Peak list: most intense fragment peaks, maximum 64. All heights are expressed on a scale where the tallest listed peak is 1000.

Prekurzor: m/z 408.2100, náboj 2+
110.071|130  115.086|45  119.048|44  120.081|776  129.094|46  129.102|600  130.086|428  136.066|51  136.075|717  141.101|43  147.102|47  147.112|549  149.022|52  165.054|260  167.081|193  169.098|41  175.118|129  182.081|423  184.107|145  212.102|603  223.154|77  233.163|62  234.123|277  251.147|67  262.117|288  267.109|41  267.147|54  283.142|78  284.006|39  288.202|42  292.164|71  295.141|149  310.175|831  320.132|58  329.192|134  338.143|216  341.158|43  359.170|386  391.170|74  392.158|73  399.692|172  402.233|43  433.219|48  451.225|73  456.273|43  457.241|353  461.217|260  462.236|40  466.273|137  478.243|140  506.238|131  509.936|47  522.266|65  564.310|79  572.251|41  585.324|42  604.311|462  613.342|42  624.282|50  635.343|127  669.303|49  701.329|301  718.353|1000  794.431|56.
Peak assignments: [(120.081, "immonium F"), (129.102, "y1-H2O"), (130.086, "y1-NH3"), (136.075, "immonium Y"), (147.112, "y1"), (184.107, "a2"), (212.102, "b2"), (234.123, "internal NF-CO"), (262.117, "internal NF"), (267.147, "internal FF-CO"), (292.164, "y2-H2O"), (295.141, "internal FF"), (310.175, "y2"), (341.158, "b3-H2O"), (359.170, "b3"), (399.692, "p-NH3^2"), (457.241, "y3"), (478.243, "a4"), (506.238, "b4"), (572.251, "internal NFFY"), (604.311, "y4"), (669.303, "b5"), (701.329, "y5-NH3"), (718.353, "y5")]
Candidate: PNFFYK [0.90]
PTMs: none | Elemental formula: C42H54N8O9 | Explained intensity: 70% | Cleavages seen: 5 of 5 | Source protein: tRNA (guanine-N(7)-)-methyltransferase (METTL1, Q9UBP6) | Location: 146-151 | Organism: Homo sapiens | Measured neutral mass: 814.405 Da | Order not shown by the fragments: none

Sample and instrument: Sample origin: Homo sapiens. The fragmentation method was HCD.